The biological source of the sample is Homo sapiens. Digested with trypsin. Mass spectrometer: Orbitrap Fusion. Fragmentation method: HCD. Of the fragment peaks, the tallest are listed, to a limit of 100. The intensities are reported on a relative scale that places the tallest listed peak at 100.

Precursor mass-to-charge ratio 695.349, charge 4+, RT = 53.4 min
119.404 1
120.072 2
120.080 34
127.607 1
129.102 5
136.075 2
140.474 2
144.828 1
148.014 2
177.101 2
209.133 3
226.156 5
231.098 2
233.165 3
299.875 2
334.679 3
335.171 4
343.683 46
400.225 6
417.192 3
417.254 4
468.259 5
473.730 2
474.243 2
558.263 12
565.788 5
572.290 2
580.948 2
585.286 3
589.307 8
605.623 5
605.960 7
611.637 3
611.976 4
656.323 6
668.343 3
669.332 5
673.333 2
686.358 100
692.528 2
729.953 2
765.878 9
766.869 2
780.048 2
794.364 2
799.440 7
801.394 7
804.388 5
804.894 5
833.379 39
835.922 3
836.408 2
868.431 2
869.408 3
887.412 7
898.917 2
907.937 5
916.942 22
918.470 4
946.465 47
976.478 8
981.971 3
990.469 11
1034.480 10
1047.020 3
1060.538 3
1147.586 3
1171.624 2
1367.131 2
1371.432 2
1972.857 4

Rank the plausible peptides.
1. RPVDSYDIPKTEEASSGFLPGDRNK - 99%

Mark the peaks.
417.254 (y3+), 209.133 (y3++), 589.307 (y5+), 686.358 (y6+), 343.683 (y6++), 799.440 (y7+), 400.225 (y7++), 804.388 (y15++), 868.431 (y16++), 656.323 (y24++++), 468.259 (b4+), 833.379 (b7+), 417.192 (b7++), 946.465 (b8+), 473.730 (b8++), 1171.624 (b10+), 765.878 (b13++), 801.394 (b14++), 916.942 (b17++), 611.637 (b17+++), 990.469 (b18++), 1047.020 (b19++), 129.102 (y1-H2O+), 572.290 (y5-NH3+), 668.343 (y6-H2O+), 669.332 (y6-NH3+), 334.679 (y6-H2O++), 335.171 (y6-NH3++), 836.408 (b15-NH3++), 907.937 (b17-H2O++), 981.971 (b18-NH3++), 918.470 (a8+), 226.156 (int. PK), 231.098 (int. TE), 585.286 (int. PKTEE), 120.080 (F immonium), 136.075 (Y immonium), 611.976 (b17+++ 13C), 804.894 (y15++ 13C)